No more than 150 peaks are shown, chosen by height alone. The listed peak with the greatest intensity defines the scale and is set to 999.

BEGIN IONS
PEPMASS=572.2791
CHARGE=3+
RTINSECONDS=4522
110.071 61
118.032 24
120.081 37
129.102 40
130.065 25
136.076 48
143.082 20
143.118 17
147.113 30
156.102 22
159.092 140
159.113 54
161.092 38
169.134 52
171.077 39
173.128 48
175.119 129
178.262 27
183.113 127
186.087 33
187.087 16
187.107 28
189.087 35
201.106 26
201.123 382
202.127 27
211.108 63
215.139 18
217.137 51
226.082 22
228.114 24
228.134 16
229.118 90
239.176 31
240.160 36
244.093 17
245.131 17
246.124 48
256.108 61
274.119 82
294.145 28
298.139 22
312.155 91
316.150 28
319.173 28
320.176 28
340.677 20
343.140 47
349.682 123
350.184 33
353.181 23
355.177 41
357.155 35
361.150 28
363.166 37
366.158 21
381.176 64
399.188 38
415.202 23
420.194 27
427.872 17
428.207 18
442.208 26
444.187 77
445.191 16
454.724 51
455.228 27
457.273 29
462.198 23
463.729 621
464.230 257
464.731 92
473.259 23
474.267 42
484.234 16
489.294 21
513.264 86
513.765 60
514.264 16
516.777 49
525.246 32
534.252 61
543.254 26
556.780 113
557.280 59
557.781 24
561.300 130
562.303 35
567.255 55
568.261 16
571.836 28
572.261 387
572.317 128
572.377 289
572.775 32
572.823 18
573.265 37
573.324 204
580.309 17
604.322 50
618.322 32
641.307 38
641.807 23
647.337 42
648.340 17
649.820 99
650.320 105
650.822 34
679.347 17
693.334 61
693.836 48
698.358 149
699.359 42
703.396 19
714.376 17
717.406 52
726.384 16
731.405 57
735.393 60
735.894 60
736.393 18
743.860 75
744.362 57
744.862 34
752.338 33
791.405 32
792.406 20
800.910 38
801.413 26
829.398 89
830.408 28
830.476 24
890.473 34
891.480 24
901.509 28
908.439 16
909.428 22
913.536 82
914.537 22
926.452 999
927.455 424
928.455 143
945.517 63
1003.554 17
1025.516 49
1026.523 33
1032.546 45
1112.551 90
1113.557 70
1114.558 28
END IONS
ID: EVTSWSVPMHSAIDR, 99%
Theoretical neutral mass: 1713.8145 Da; Precursor mass error: +0.6 ppm; Intensity explained: 62%; Source protein: Coatomer subunit beta' (SEC27, P41811); Position in protein: 424-438; Species: Saccharomyces cerevisiae; Neutral mass: 1713.815 Da; Order taken from the database: E1-V2, A12-D14
Explained peaks: 926.45 -> y8; 463.73 -> y8^2; 927.46 -> y8 iso1; 201.12 -> a2; 464.23 -> y8^2 iso1; 698.36 -> y6; 928.46 -> y8 iso2; 159.09 -> W immonium; 561.30 -> y5; 175.12 -> y1; 349.68 -> y6^2; 556.78 -> y10^2; 650.32 -> y11^2 iso1; 649.82 -> y11^2; 464.73 -> y8^2 iso2; 312.16 -> b3-H2O; 229.12 -> b2; 1112.55 -> y10; 829.40 -> y7; 513.26 -> y9^2; 274.12 -> internal SW; 743.86 -> y13^2; 1113.56 -> y10 iso1; 211.11 -> b2-H2O; 110.07 -> H immonium; 693.33 -> y12^2; 256.11 -> internal SW-H2O; 513.77 -> y9^2 iso1; 557.28 -> y10^2 iso1; 744.36 -> y13^2 iso1; 159.11 -> internal SV-CO; 454.72 -> y8-H2O^2; 1025.52 -> y9; 693.84 -> y12^2 iso1; 246.12 -> internal SW-CO; 343.14 -> internal SWS-H2O; 699.36 -> y6 iso1; 474.27 -> y4; 171.08 -> internal TS-H2O; 161.09 -> internal TS-CO; 641.31 -> y11-NH3^2; 399.19 -> b4-H2O; 562.30 -> y5 iso1; 189.09 -> internal TS; 744.86 -> y13^2 iso2; 650.82 -> y11^2 iso2; 350.18 -> y6^2 iso1; 1026.52 -> y9 iso1; 830.41 -> y7 iso1; 1114.56 -> y10 iso2; 187.11 -> internal SV; 361.15 -> internal SWS; 455.23 -> y8-H2O^2 iso1; 202.13 -> a2 iso1; 557.78 -> y10^2 iso2; 415.20 -> y7^2; 641.81 -> y11-NH3^2 iso1; 462.20 -> internal TSWS; 909.43 -> y8-NH3; 366.16 -> internal PMH; 340.68 -> y6-H2O^2; 514.26 -> y9^2 iso2; 908.44 -> y8-H2O

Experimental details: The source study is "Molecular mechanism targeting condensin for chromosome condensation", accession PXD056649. Origin (species): Saccharomyces cerevisiae. Conditions of this sample: material: recombinant full-length Sgo1 with condensin holo-complex; treatment: BS3 crosslinking; extract: gel band, GluC then trypsin digest. Peptides were generated by digestion with trypsin. MS used: Orbitrap Fusion Lumos.